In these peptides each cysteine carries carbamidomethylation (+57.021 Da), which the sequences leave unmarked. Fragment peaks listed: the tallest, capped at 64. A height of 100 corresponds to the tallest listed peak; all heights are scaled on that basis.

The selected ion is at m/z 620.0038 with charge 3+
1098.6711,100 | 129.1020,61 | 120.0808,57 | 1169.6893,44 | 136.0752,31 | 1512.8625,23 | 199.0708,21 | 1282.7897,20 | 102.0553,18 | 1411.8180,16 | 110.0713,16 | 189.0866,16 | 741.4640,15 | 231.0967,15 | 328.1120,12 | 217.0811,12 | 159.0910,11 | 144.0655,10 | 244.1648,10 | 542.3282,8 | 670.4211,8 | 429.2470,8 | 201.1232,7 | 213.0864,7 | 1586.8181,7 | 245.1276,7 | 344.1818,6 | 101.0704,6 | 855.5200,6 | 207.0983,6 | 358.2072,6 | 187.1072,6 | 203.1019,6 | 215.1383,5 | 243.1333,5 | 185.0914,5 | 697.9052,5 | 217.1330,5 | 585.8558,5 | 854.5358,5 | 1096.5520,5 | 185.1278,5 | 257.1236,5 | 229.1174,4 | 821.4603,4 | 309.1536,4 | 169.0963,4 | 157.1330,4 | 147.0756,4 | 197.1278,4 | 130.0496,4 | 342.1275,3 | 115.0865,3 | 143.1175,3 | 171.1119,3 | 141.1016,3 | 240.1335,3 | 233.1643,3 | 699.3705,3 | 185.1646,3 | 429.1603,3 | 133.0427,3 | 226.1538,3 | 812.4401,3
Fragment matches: 244.16 [y2], 358.21 [y3], 429.25 [y4], 542.33 [y5], 670.42 [y6], 741.46 [y7], 854.54 [y8], 1098.67 [y10], 1169.69 [y11], 1282.79 [y12], 1411.82 [y13], 1512.86 [y14], 821.46 [y15++], 217.08 [b2], 129.10 [y1-H2O], 226.15 [y2-H2O], 697.91 [y13-NH3++], 199.07 [b2-H2O], 328.11 [b3-H2O], 429.16 [b4-H2O], 189.09 [a2], 141.10 [internal-AP-CO], 157.13 [internal-IA-CO], 169.10 [internal-AP], 185.13 [internal-IA], 203.10 [internal-TE-CO], 213.09 [internal-TE-H2O], 215.14 [internal-EI-CO], 217.13 [internal-PF-CO], 231.10 [internal-TE], 243.13 [internal-EI], 245.13 [internal-PF], 344.18 [internal-TEI], 102.06 [Imm-E], 120.08 [Imm-F]
Match: DTETEIAPFIAKIANPK
Match confidence: 99%
Also possible: none
PTMs: none; Precursor mass error: +0.6 ppm; Share of listed intensity explained: 75%; Backbone bonds with an ion: 13 of 16; Protein: Serine protease inhibitor A3N (Serpina3n, Q91WP6); Residues: 402-418; Neutral mass: 1856.990 Da

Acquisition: The origin of the sample is Mus musculus. Sample details: extract: 80% acetonitrile supernatant, HLB solid phase extraction, reduced and alkylated peptides. Enzyme field: none; sample not digested. Note that the instrument was Q Exactive.